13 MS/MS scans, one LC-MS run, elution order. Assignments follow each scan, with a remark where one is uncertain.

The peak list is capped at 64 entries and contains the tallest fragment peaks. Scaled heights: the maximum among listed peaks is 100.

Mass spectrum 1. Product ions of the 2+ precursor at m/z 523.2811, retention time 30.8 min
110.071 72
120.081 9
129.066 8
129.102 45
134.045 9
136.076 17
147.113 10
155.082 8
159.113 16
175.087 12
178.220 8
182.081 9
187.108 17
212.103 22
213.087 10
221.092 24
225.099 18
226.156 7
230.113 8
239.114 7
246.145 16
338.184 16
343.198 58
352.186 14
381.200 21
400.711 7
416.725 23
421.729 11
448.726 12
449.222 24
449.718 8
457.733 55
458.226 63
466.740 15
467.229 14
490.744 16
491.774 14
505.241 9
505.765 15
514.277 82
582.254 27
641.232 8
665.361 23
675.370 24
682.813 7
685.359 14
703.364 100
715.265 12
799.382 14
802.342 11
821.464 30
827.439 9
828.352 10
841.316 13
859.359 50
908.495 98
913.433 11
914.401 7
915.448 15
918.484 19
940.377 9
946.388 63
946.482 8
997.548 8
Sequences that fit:
1. HSRPPQPNI - 0.90
Molecular formula: C45H72N16O13
Mass error: +1.1 ppm
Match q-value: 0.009
Neutral mass: 1044.548 Da
Interpreted peaks: Imm-H (110.07) | PN internal (212.10) | b2 (225.10) | y2 (246.15) | y3 (343.20) | b6^2 (352.19) | b3 (381.20) | b7^2 (400.71) | b8-H2O^2 (448.73) | b8-NH3^2 (449.22) | b8^2 (457.73) | prec-H2O^2 (514.28) | y6 (665.36) | a6 (675.37) | b6-H2O (685.36) | b6 (703.36) | y7 (821.46) | y8 (908.50)

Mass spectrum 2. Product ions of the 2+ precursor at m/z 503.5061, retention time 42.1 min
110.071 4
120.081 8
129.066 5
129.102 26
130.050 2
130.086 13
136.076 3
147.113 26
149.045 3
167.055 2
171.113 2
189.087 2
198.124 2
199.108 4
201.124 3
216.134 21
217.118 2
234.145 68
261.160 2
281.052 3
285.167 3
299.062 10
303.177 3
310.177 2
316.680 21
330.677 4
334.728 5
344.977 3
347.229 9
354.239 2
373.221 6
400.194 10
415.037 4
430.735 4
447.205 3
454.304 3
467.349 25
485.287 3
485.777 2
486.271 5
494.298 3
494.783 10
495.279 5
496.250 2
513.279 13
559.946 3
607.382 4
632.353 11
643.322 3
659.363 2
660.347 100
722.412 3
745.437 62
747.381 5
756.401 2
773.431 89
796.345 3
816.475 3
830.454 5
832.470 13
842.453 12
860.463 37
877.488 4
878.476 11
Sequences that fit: not identified
Neutral mass: 1004.998 Da

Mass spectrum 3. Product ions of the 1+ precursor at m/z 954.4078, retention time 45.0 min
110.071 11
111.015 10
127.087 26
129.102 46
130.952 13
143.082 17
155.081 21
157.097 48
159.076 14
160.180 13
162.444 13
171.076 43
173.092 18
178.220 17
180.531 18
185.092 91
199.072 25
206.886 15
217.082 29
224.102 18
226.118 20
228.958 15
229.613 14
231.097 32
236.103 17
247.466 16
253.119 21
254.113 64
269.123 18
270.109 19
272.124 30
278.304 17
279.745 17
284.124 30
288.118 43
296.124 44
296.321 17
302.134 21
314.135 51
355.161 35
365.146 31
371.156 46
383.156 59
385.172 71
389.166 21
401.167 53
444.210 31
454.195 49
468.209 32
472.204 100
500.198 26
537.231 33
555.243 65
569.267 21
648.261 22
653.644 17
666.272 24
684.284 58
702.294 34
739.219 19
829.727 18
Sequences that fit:
1. SPSEATESF - 0.99
Molecular formula: C40H59N9O18
Mass error: +2.8 ppm
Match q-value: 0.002
Neutral mass: 953.401 Da
Interpreted peaks: a2 (157.10) | b2 (185.09) | y2 (253.12) | SEA-H2O internal (270.11) | b3 (272.12) | EAT-H2O internal (284.12) | SEA internal (288.12) | PSE-H2O internal (296.12) | EAT internal (302.13) | PSE internal (314.14) | b4-H2O (383.16) | PSEA internal (385.17) | SEAT internal (389.17) | b4 (401.17) | a5 (444.21) | b5-H2O (454.20) | b5 (472.20) | b6-H2O (555.24) | b7-H2O (684.28) | b7 (702.29)

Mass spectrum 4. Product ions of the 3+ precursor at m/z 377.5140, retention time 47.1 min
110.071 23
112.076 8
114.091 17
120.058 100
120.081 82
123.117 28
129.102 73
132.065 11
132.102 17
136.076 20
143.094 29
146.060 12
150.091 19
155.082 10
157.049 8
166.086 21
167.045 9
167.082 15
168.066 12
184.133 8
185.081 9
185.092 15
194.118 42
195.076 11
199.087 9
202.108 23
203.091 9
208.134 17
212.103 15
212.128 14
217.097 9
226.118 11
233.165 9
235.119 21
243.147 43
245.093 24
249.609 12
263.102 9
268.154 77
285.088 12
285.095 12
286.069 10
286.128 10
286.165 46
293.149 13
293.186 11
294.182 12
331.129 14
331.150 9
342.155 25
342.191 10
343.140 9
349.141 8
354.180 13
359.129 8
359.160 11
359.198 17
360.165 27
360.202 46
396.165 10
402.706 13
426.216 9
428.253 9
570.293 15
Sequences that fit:
1. DPNPHFEKF - 0.99
Molecular formula: C53H71N13O15
Mass error: +0.8 ppm
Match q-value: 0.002
Neutral mass: 1129.520 Da
Interpreted peaks: Imm-H (110.07) | Imm-F (120.08) | y1 (166.09) | a2 (185.09) | b2-H2O (195.08) | y2 (294.18) | y5^2 (354.18) | y6^2 (402.71) | y4 (570.29)

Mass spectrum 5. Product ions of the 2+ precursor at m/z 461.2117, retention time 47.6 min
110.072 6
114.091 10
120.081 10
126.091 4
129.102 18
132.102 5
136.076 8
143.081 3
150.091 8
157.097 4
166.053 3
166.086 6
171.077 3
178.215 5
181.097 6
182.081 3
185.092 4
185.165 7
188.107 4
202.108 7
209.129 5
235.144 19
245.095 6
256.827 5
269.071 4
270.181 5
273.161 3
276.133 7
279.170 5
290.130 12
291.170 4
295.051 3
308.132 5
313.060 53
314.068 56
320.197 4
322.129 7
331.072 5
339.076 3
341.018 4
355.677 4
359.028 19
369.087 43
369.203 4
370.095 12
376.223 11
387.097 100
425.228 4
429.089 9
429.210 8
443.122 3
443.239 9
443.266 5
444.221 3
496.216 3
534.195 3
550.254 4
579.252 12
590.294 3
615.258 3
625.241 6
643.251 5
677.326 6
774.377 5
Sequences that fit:
1. M(ox)PSSSHLF - 0.90
Molecular formula: C40H60N10O13S
Mass error: +2.9 ppm
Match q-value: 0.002
Neutral mass: 920.409 Da
Interpreted peaks: Imm-H (110.07) | Imm-F (120.08) | y1 (166.09) | b2-CH4SO (181.10) | b2 (245.10) | y2 (279.17) | b6^2 (322.13) | prec-CH4SO^2 (429.21) | b6-CH4SO (579.25) | y5 (590.29) | a6 (615.26) | b6-H2O (625.24) | b6 (643.25) | y6 (677.33) | y7 (774.38)

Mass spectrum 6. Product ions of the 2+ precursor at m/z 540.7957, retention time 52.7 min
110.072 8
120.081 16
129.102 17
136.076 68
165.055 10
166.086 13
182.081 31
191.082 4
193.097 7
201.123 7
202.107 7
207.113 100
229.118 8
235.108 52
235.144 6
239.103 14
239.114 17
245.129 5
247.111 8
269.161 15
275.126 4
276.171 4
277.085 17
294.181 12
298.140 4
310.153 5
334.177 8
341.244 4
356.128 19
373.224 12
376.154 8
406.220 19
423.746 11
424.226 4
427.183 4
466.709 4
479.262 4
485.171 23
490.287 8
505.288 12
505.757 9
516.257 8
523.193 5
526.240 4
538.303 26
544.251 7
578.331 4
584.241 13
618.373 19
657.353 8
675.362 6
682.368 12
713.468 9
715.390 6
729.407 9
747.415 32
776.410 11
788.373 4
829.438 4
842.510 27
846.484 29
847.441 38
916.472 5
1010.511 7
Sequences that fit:
1. AYVELVHHI - 0.99
Molecular formula: C51H77N13O13
Mass error: +0.4 ppm
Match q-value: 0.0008
Neutral mass: 1079.577 Da
Interpreted peaks: Imm-H (110.07) | Imm-Y (136.08) | VE-CO internal (201.12) | a2 (207.11) | VE internal (229.12) | b2 (235.11) | y2 (269.16) | HH internal (275.13) | b3 (334.18) | y3 (406.22) | y7^2 (423.75) | ELVH internal (479.26) | y4 (505.29) | y5 (618.37) | y6-H2O (729.41) | y6 (747.42) | y7 (846.48)
Looks chimeric with: AYATHPFKF, charge 2, m/z 541.28; its peaks: y1 (166.09) | y2 (294.18) | y4 (538.30) | b5 (544.25) | y5 (675.36) | y6 (776.41) | b7 (788.37) | b8 (916.47) | y8 (1010.51)

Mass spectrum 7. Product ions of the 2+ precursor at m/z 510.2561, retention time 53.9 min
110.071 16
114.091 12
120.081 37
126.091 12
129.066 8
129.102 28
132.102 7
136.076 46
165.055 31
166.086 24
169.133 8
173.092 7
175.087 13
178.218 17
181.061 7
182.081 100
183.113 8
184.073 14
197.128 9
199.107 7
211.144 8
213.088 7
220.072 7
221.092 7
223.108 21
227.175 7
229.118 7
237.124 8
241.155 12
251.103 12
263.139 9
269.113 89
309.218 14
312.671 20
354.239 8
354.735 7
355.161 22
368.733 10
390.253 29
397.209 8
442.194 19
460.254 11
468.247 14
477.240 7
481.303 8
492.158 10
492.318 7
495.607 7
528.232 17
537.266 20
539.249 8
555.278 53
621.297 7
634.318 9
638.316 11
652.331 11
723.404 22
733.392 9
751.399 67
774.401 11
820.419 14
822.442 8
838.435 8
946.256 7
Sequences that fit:
1. LPEQSPVSY - 0.95
Molecular formula: C46H70N10O16
Mass error: +0.5 ppm
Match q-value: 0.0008
Neutral mass: 1018.498 Da
Interpreted peaks: Imm-Y (136.08) | PV-CO internal (169.13) | y1 (182.08) | PV internal (197.13) | b2 (211.14) | y2-H2O (251.10) | y2 (269.11) | PEQ internal (355.16) | PEQS internal (442.19) | b4 (468.25) | b5-H2O (537.27) | PEQSP internal (539.25) | b5 (555.28) | b6-H2O (634.32) | PEQSPV internal (638.32) | b6 (652.33) | a7 (723.40) | b7-H2O (733.39) | b7 (751.40) | b8-H2O (820.42) | b8 (838.44)

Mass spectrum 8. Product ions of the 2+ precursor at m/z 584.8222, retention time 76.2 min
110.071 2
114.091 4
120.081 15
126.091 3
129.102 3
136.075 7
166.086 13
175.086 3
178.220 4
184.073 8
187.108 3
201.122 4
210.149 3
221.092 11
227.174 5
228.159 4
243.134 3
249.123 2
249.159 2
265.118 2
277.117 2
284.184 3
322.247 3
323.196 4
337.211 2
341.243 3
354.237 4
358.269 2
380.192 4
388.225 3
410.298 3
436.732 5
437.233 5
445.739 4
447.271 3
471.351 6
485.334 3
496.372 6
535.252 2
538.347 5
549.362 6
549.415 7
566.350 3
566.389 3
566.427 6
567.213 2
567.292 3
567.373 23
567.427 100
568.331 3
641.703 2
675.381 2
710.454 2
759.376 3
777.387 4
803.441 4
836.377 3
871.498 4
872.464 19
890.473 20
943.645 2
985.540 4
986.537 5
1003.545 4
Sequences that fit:
1. LPVHLDQSIF - 0.99
Molecular formula: C55H85N13O15
Mass error: +0.9 ppm
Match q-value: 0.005
Neutral mass: 1167.630 Da
Interpreted peaks: Imm-H (110.07) | Imm-F (120.08) | y1 (166.09) | b8-H2O^2 (436.73) | b8-H2O^2 iso1 (437.23) | b8^2 (445.74) | b4 (447.27) | b6 (675.38) | b7 (803.44) | b8-H2O (872.46) | b8 (890.47) | b9-H2O (985.54) | b9-NH3 (986.54)

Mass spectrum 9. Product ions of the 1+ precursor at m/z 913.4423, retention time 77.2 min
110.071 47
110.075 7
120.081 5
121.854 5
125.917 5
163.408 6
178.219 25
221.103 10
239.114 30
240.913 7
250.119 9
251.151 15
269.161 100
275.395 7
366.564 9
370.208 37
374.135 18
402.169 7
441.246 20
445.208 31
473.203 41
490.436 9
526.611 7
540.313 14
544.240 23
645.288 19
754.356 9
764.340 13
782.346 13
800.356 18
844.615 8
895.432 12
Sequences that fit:
1. (pyro)-QFDVATHL - 0.99
Molecular formula: C42H60N10O13
Mass error: +1.0 ppm
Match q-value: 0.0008
Neutral mass: 912.435 Da
Interpreted peaks: Imm-H (110.07) | Imm-F (120.08) | TH-H2O internal (221.10) | TH internal (239.11) | y2-H2O (251.15) | y2 (269.16) | y3 (370.21) | b3 (374.14) | y4 (441.25) | a4 (445.21) | b4 (473.20) | y5 (540.31) | b5 (544.24) | b6 (645.29) | a7 (754.36) | b7-H2O (764.34) | b7 (782.35) | prec-H2O (895.43)

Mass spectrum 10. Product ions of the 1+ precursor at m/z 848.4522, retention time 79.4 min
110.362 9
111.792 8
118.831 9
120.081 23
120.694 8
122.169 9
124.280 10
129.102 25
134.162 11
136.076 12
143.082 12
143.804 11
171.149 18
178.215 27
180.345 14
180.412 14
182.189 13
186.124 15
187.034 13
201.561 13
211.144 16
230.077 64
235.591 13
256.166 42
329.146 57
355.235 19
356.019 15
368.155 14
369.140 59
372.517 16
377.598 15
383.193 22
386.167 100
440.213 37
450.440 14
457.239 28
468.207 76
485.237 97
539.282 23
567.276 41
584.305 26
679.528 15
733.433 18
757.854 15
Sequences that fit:
1. DNVGVVVF - 0.99
Molecular formula: C39H61N9O12
Mass error: +1.1 ppm
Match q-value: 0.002
Neutral mass: 847.445 Da
Interpreted peaks: Imm-F (120.08) | b2 (230.08) | VGV internal (256.17) | b3 (329.15) | VGVV internal (355.24) | b4-H2O (368.16) | b4-NH3 (369.14) | b4 (386.17) | a5 (457.24) | b5-NH3 (468.21) | b5 (485.24) | b6-NH3 (567.28) | b6 (584.31) | y7 (733.43)

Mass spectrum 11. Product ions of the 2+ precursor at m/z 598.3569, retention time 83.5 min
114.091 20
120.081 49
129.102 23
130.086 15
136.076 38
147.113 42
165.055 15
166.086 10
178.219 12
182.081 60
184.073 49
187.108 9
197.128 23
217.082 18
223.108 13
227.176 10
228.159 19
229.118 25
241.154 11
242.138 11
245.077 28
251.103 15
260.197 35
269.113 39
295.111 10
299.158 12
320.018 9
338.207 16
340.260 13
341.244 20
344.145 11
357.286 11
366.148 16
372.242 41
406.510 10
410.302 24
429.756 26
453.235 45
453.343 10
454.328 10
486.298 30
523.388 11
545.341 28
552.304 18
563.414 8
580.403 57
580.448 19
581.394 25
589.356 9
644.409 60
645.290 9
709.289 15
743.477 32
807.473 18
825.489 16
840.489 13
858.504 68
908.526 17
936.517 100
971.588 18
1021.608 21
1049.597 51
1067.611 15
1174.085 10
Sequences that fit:
1. (pyro)-QILDVVRELK - 0.99
Molecular formula: C54H94N14O16
Mass error: +1.7 ppm
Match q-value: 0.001
Neutral mass: 1194.699 Da
Interpreted peaks: y1-H2O (129.10) | y1-NH3 (130.09) | y1 (147.11) | a2 (197.13) | IL internal (227.18) | LD internal (229.12) | y2 (260.20) | b3 (338.21) | y6^2 (372.24) | y7^2 (429.76) | b4 (453.24) | y8^2 (486.30) | y4 (545.34) | b5 (552.30) | prec-H2O^2 (589.36) | y5 (644.41) | y6 (743.48) | b7 (807.47) | y7-H2O (840.49) | y7 (858.50) | a8 (908.53) | b8 (936.52) | y8 (971.59) | a9 (1021.61) | b9 (1049.60)

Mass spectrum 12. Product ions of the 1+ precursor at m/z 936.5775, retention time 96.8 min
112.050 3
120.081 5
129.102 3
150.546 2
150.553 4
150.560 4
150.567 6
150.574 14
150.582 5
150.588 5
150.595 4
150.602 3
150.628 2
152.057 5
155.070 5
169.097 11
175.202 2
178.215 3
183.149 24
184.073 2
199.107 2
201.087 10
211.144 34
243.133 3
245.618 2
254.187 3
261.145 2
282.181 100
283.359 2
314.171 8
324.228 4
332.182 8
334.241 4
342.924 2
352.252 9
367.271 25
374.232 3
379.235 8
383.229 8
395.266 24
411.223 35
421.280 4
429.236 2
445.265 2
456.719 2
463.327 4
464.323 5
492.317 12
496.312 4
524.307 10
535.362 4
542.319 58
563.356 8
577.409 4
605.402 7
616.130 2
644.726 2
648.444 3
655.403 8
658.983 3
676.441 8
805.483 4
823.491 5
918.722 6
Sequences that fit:
1. LPALPLAEL - 0.99
Molecular formula: C45H77N9O12
Mass error: +1.1 ppm
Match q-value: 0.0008
Neutral mass: 935.570 Da
Interpreted peaks: PA internal (169.10) | a2 (183.15) | AE internal (201.09) | b2 (211.14) | y2-H2O (243.13) | a3 (254.19) | y2 (261.15) | b3 (282.18) | y3-H2O (314.17) | LPL internal (324.23) | y3 (332.18) | a4 (367.27) | PALP internal (379.24) | b4 (395.27) | PLAE internal (411.22) | y4 (445.27) | a5 (464.32) | b5 (492.32) | y5-H2O (524.31) | y5 (542.32) | PALPLA internal (563.36) | a6 (577.41) | b6 (605.40) | a7 (648.44) | y6 (655.40) | b7 (676.44) | b8 (805.48) | y8 (823.49)

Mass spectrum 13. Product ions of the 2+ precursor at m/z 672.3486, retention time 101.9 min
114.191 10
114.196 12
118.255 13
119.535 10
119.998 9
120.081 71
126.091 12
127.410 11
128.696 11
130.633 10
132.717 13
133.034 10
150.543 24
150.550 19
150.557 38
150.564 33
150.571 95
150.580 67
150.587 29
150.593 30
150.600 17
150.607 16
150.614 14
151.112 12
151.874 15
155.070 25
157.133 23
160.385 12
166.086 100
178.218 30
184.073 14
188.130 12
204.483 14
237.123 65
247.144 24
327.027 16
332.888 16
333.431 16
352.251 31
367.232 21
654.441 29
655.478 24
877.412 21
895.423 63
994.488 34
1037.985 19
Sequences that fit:
1. VFLDYEAGVLAF - 0.90
Molecular formula: C66H94N12O18
Mass error: +1.3 ppm
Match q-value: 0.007
Neutral mass: 1342.683 Da
Interpreted peaks: Imm-F (120.08) | y1 (166.09) | y2 (237.12) | b2 (247.14) | b8-H2O (877.41) | b8 (895.42) | b9 (994.49)

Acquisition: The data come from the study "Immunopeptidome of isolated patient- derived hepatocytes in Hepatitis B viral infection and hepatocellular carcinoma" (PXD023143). Species of origin: Homo sapiens. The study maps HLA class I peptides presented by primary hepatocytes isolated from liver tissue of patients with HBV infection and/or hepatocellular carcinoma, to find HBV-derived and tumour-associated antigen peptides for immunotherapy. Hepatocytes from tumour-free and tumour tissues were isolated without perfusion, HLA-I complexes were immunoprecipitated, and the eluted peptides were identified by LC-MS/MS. Conditions of this sample: extract: HLA-I bound peptides (immunoprecipitation). The peptides under study were measured in the absence of a protease digestion step. The instrument was Orbitrap Fusion Lumos, and the fragmentation method was HCD.